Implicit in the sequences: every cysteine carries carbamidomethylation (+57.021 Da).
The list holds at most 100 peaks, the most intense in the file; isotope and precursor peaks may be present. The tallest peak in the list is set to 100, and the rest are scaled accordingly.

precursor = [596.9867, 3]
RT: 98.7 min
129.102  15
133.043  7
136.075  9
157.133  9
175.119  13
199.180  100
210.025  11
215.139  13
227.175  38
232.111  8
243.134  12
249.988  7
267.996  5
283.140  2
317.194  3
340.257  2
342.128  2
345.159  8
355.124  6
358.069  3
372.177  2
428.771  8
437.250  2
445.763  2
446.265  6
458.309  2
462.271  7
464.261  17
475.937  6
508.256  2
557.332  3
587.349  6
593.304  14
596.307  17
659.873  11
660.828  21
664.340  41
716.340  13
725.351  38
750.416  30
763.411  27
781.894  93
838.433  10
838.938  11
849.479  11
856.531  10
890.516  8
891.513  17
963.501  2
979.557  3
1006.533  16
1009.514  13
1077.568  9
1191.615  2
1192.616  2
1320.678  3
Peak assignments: a2 (199.18); y14(2+) (781.89); y6 (664.34); b2 (227.18); y13(2+) (725.35); y7 (763.41); y12(2+) (660.83); y4 (464.26); y8 (891.51); y9 (1006.53); y5 (593.30); y13-18(2+) (716.34); int(IE-28) (215.14); b9-17 (1009.51); y1 (175.12); int(IE) (243.13); y15(2+) M+1 (838.94); y15(2+) (838.43); y10 (1077.57); y3 (317.19); y11 M+1 (1192.62); int(IEE) (372.18); y8-18(2+) (437.25); y11 (1191.62); b3 (340.26)
Best hit: LIIEENADKVAEFAAR, 99%
Modified residues: none; Formula: C79H129N21O26; Mass error: -2.0 ppm; Matched intensity: 70%; Cleavages seen: 14 of 15; Protein match: Glucosamine-6-phosphate deaminase (T03F6.3, Q9XVJ2); Measured neutral mass: 1787.938 Da
Another precursor seems to contribute: ALCVYEIAVR, charge 2, m/z 597.32; its peaks: b3 (345.16); y4 (458.31); y5 (587.35); y6 (750.42); y7 (849.48)

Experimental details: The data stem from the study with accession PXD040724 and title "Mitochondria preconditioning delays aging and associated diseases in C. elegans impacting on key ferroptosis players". Sample origin: Caenorhabditis elegans. Sample details: material: whole worms; extract: tryptic digest of worm lysate. The proteins underwent trypsin digestion. Acquired on Q Exactive.